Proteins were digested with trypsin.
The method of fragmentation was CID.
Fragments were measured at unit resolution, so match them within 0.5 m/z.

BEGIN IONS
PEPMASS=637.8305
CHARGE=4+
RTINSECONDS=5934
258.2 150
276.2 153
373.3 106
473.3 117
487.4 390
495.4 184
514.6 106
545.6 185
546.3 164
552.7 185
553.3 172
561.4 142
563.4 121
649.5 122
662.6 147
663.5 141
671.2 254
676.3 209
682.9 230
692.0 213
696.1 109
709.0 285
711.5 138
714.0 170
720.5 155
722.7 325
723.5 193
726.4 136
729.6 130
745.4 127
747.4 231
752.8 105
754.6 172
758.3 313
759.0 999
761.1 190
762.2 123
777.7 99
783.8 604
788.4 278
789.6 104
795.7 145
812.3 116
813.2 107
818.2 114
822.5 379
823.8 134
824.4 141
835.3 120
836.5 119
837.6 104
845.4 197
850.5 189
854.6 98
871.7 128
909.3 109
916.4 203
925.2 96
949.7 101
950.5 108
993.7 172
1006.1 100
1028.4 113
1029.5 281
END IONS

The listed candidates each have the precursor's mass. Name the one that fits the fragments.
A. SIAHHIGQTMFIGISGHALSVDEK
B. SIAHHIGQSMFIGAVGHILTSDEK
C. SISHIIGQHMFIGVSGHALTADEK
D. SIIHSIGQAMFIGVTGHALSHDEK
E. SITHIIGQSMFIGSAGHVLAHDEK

Final answer: C, SISHIIGQHMFIGVSGHALTADEK. b and y ions with a match: 9 for A, 8 for B, 26 for C, 11 for D and 7 for E.

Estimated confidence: very high
Fragment matches: 258.2 is y2-H2O, 276.2 is y2, 487.4 is b9²⁺, 563.4 is y5, 649.5 is y13²⁺, 676.3 is y6, 682.9 is b12²⁺, 711.5 is b13²⁺, 722.7 is y14²⁺, 747.4 is y7, 758.3 is b22³⁺, 761.1 is b14²⁺, 783.8 is y22³⁺, 788.4 is y15²⁺, 949.7 is y18²⁺, 993.7 is b19²⁺, 1006.1 is y19²⁺, 1028.4 is y10